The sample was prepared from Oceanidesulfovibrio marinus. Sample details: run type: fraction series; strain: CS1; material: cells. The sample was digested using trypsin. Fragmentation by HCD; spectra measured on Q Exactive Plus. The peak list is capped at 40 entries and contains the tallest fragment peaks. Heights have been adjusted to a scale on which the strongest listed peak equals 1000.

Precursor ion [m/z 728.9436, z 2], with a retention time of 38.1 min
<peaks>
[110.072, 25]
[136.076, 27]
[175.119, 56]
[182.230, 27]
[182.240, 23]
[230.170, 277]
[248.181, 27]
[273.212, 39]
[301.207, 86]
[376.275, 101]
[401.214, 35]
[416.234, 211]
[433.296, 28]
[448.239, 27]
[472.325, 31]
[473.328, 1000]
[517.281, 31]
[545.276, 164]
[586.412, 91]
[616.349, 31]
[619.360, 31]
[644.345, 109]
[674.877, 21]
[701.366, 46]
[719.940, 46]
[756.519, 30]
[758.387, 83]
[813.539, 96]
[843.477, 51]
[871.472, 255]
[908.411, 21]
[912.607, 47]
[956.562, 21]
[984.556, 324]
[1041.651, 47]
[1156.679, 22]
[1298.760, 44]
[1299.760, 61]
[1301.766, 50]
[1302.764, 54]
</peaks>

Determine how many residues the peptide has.
10 residues long.

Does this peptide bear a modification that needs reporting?
Yes. What should be reported: a TMT 6/10/11-plex tag on the N-terminus and a TMT 6/10/11-plex tag on K10.

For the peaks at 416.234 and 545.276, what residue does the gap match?
Taking the difference yields 129.042, in agreement with glutamate (E), residue mass 129.043.

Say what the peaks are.
376.275 -> y(1)+, 473.328 -> y(2)+, 586.412 -> y(3)+, 756.519 -> y(5)+, 813.539 -> y(6)+, 912.607 -> y(7)+, 1041.651 -> y(8)+, 1156.679 -> y(9)+, 301.207 -> b(1)+, 416.234 -> b(2)+, 545.276 -> b(3)+, 644.345 -> b(4)+, 701.366 -> b(5)+, 758.387 -> b(6)+, 871.472 -> b(7)+, 984.556 -> b(8)+, 273.212 -> a(1)+, 517.281 -> a(3)+, 616.349 -> a(4)+, 843.477 -> a(7)+, 956.562 -> a(8)+, 719.940 -> precursor-H2O++, 230.170 -> whole tag

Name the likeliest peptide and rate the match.
(+229.16)-ADEVGGLIPK(+229.16)
Confidence in the match: very high

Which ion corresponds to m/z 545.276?
m/z 545.276 is identified as b(3)+, representing the first 3 residues (ADE), charge 1+.

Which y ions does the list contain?
y1, y2, y3, y5, y6, y7, y8 and y9.

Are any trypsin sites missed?
None present.